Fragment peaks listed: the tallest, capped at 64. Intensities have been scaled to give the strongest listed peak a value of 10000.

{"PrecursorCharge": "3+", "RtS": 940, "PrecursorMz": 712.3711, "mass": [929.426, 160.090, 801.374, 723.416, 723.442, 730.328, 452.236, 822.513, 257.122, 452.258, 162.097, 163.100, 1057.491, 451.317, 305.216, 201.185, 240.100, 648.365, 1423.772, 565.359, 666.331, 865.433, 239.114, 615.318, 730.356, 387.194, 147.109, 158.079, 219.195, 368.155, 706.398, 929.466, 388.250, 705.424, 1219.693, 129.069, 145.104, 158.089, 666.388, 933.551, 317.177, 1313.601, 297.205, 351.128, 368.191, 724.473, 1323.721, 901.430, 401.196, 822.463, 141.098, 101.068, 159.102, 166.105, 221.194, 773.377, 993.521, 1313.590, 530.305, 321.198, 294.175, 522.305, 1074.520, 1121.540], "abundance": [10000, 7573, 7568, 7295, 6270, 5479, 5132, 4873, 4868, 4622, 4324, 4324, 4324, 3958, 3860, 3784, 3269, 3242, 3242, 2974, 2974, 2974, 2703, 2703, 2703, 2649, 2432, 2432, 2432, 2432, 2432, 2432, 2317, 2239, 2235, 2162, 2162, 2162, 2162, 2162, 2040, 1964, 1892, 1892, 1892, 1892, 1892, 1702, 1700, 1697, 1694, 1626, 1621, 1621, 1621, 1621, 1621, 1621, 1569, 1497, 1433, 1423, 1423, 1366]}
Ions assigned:
| m/z | ion |
|---|---|
| 451.317 | y1 +K(itraq8) |
| 565.359 | y2 +N |
| 723.442 | y4 +GT |
| 822.513 | y5 +V |
| 615.318 | b2 +(itraq8)-M(ox)Y |
| 730.328 | b3 +D |
| 801.374 | b4 +A |
| 929.426 | b5 +Q |
| 1057.491 | b6 +Q |
| 1313.601 | b8 +QQ |
| 705.424 | y4-H2O |
| 706.398 | y4-NH3 |
| 865.433 | b5-CH4SO |
| 773.377 | a4 |
Call: (itraq8)-M(ox)YDAQQQQVGTNK(itraq8) (99%)
Formula: C76[13C]14H147N25[15N]2O30S
Error: -1.1 ppm
Intensity explained: 31%
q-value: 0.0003
Protein match: Prolow-density lipoprotein receptor-related protein 1 (Lrp1, Q91ZX7)
Order not fixed by the main ion series: M1-Y2, G10-T11

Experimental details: The specimen is from Mus musculus. Conditions of this sample: material: cultured fibroblast cells; time: 24 h treatment; medium: DMEM with 10% fetal bovine serum; mixed in run: normal NIH-3T3 and Ras-transformed NIH-3T3 cells treated with vehicle (DMSO), geldanamycin, PU-H71 or pochoxime A. Enzyme used for proteolysis: trypsin. Instrument used: TripleTOF 5600.